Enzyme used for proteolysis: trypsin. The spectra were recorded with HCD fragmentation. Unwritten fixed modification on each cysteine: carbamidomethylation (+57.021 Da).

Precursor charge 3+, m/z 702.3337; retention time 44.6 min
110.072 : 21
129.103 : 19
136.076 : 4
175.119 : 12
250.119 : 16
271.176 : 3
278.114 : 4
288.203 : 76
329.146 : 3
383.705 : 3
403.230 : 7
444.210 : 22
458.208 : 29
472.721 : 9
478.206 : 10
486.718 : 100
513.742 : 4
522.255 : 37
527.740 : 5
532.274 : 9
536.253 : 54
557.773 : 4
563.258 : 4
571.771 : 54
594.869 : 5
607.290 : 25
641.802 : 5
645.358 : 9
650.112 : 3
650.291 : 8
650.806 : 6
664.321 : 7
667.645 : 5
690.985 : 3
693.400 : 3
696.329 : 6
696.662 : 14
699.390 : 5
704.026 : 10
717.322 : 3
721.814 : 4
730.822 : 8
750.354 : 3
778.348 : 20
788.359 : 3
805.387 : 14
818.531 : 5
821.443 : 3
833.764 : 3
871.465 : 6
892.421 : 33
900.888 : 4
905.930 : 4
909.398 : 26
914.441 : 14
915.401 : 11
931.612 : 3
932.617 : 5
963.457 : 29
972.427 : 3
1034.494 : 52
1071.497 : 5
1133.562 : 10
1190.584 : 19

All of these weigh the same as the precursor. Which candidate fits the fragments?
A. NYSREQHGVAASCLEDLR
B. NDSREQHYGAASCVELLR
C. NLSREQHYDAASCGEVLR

A, peptide NYSREQHGVAASCLEDLR.

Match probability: 0.99
Peak identities: 110.072 -> imm H, 136.076 -> imm Y, 175.119 -> y1, 250.119 -> a2, 271.176 -> y2-NH3, 278.114 -> b2, 288.203 -> y2, 403.230 -> y3, 458.208 -> b7 2+, 478.206 -> b8-NH3 2+, 486.718 -> b8 2+, 527.740 -> b9-NH3 2+, 532.274 -> y4, 536.253 -> b9 2+, 563.258 -> b10-NH3 2+, 571.771 -> b10 2+, 607.290 -> b11 2+, 641.802 -> b12-H2O 2+, 645.358 -> y5, 650.291 -> b5, 650.806 -> b12 2+, 664.321 -> y12 2+, 696.329 -> prec-H2O 3+, 696.662 -> prec-NH3 3+, 721.814 -> b13-H2O 2+, 730.822 -> b13 2+, 750.354 -> a6, 778.348 -> b6, 788.359 -> y6-NH3, 805.387 -> y6, 892.421 -> y7, 900.888 -> b16-NH3 2+, 905.930 -> y16-NH3 2+, 909.398 -> b16 2+, 914.441 -> y16 2+, 915.401 -> b7, 963.457 -> y8, 972.427 -> b8, 1034.494 -> y9, 1071.497 -> b9, 1133.562 -> y10, 1190.584 -> y11